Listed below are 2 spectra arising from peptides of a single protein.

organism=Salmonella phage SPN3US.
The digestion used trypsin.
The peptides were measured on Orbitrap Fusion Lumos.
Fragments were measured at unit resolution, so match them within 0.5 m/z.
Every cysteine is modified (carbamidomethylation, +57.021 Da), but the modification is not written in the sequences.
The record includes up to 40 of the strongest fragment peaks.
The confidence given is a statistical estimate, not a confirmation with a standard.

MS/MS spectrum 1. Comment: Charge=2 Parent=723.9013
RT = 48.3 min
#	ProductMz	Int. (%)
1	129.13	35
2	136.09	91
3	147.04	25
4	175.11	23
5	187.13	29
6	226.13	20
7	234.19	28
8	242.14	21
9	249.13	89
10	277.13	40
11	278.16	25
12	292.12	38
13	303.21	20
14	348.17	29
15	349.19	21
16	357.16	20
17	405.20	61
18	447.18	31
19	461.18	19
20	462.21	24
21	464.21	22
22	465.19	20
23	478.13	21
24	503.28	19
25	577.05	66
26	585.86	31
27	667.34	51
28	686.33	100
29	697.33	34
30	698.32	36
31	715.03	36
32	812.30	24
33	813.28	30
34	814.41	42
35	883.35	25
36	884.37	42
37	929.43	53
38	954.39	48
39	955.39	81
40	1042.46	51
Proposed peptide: IYQLDKPQLNSK 0.99
Ions assigned: 147.04: y1; 234.19: y2; 348.17: y3; 461.18: y4; 686.33: y6; 814.41: y7; 929.43: y8; 1042.46: y9; 585.86: y10++; 667.34: y11++; 277.13: b2; 405.20: b3; 129.13: y1-H2O; 249.13: a2; 715.03: prec-H2O++; 136.09: immonium Y

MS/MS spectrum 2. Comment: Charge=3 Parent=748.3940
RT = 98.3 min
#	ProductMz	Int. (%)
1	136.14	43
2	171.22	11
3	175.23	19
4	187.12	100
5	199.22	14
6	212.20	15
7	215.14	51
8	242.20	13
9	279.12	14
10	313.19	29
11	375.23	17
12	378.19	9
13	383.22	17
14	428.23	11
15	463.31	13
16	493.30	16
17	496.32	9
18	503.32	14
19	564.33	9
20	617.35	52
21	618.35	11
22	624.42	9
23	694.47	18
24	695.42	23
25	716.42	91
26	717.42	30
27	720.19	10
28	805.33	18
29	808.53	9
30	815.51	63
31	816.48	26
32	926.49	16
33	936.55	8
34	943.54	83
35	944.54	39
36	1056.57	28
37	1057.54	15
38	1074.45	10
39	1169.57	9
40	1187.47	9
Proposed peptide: DVYDPNTPTALIQVVNQSIR 0.99
Ions assigned: 175.23: y1; 375.23: y3; 503.32: y4; 617.35: y5; 716.42: y6; 815.51: y7; 943.54: y8; 1056.57: y9; 720.19: y13++; 215.14: b2; 378.19: b3; 493.30: b4; 805.33: b7; 1074.45: b10; 1187.47: b11; 187.12: a2; 1169.57: b11-H2O or y10; 136.14: immonium Y; 618.35: y5 M+1; 717.42: y6 M+1; 816.48: y7 M+1; 944.54: y8 M+1; 1057.54: y9 M+1

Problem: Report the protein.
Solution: Putative virion structural protein 2 (SPN3US_0048, G5DEE1).

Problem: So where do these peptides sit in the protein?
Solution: DVYDPNTPTALIQVVNQSIR (261-280), IYQLDKPQLNSK (518-529).

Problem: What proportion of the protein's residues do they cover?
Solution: Out of 986 residues, 32; that is 3%.